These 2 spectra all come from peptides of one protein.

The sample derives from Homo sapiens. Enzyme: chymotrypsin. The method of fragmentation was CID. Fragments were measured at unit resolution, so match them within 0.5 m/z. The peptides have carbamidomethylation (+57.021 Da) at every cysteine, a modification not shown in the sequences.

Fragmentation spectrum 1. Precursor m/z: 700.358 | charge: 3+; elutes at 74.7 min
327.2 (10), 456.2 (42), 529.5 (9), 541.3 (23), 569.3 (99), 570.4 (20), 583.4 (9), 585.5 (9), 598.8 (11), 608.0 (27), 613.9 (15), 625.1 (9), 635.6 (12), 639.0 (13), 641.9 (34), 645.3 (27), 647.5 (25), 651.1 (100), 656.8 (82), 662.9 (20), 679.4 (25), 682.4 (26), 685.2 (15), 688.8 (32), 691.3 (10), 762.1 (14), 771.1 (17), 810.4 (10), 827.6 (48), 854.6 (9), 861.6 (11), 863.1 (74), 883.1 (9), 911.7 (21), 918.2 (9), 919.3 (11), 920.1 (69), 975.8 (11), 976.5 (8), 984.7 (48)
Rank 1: [-17.0265]-QDSIRKVTEENKELANEL
Confidence: high
Explained peaks: {"y11²⁺": 645.3, "b5": 583.4, "b7": 810.4, "b8²⁺": 456.2, "b10²⁺": 585.5, "b13²⁺": 771.1, "b14²⁺": 827.6, "b15²⁺": 863.1, "b16²⁺": 920.1, "b16³⁺": 613.9, "b17²⁺": 984.7, "b17³⁺": 656.8, "y5-H2O": 541.3, "b13-H2O²⁺": 762.1}

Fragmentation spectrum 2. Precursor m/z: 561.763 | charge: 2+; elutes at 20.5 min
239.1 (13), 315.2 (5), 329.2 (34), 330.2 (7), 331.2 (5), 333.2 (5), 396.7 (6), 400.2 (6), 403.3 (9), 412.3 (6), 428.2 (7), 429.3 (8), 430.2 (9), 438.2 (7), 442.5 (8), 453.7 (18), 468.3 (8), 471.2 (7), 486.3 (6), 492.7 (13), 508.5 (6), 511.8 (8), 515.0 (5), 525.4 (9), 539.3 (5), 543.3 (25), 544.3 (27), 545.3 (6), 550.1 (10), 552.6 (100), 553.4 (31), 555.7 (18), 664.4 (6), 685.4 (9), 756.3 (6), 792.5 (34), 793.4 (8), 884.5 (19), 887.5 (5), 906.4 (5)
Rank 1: DTNPTRAQGY
Confidence: high
Explained peaks: {"y2": 239.1, "y4": 438.2, "y7": 792.5, "y7²⁺": 396.7, "y8": 906.4, "y8²⁺": 453.7, "b3": 331.2, "b4": 428.2, "b6": 685.4, "b7": 756.3, "b8": 884.5, "a4": 400.2, "p-H2O²⁺": 552.6, "y7 iso1": 793.4}

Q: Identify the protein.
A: Thrombospondin-1 (THBS1, P07996).

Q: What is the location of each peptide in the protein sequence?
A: QDSIRKVTEENKELANEL (295-312), DTNPTRAQGY (1049-1058).

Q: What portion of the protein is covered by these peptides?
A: The coverage comes to 28 of 1170 residues, or 2%.